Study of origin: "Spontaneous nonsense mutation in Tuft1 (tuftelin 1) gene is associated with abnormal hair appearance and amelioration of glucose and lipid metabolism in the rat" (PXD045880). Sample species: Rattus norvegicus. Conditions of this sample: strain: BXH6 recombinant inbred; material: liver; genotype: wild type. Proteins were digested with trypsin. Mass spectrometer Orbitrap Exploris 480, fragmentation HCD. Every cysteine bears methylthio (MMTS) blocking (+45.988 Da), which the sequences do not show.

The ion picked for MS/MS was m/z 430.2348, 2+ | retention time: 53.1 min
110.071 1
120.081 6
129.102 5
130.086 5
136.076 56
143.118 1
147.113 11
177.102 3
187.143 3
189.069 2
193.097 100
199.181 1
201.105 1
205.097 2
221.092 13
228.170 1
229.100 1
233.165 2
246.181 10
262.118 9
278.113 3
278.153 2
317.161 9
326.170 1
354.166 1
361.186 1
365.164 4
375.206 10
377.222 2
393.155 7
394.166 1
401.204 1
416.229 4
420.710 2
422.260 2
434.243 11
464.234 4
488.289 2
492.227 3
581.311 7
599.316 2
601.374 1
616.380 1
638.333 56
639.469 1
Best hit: EELLPMK
Certainty: strong, 90%
Lower-ranked matches: nothing close
PTMs: none; Precursor error: +3.4 ppm; Explained intensity: 10%; Precursor neutral mass: 858.455 Da
Fragment assignments:
129.102,y1-H2O
130.086,y1-NH3
147.113,y1
278.153,y2
354.166,b3-H2O
375.206,y3
488.289,y4
601.374,y5